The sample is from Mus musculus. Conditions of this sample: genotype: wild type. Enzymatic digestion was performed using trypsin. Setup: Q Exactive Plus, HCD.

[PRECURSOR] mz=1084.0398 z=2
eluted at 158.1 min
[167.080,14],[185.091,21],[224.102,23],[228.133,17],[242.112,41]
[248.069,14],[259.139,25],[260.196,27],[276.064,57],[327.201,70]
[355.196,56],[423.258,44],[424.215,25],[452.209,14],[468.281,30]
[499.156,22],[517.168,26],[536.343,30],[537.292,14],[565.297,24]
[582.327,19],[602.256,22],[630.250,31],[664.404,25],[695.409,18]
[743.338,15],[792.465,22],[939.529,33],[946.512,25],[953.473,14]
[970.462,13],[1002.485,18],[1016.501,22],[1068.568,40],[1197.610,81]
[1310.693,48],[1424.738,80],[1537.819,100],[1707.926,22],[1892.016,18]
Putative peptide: DC(cam)PSGILNLEEFQQLYIK, probability 99%
Elemental formula: C97H151N23O31S
Calculated mass: 2166.0667 Da
Precursor error: -0.8 ppm
From protein: Hippocalcin-like protein 4 (Hpcal4, Q8BGZ1)
Protein positions: 37-54
Organism: Mus musculus
Neutral mass: 2166.065 Da
Order not shown by the fragments: D1-C2, P3-S4, I17-K18
Ion assignments: 167.08 = internal-PS-H2O | 185.09 = internal-PS | 224.10 = internal-PSG-H2O | 228.13 = internal-LN | 242.11 = internal-PSG | 248.07 = a2 | 260.20 = y2 | 276.06 = b2 | 355.20 = internal-PSGI | 423.26 = y3 | 468.28 = internal-PSGIL | 499.16 = b5-H2O | 517.17 = b5 | 536.34 = y4 | 602.26 = a6 | 630.25 = b6 | 664.40 = y5 | 743.34 = b7 | 792.47 = y6 | 939.53 = y7 | 946.51 = y16++ | 970.46 = b9 | 1068.57 = y8 | 1197.61 = y9 | 1310.69 = y10 | 1424.74 = y11 | 1537.82 = y12 | 1707.93 = y14 | 1892.02 = y16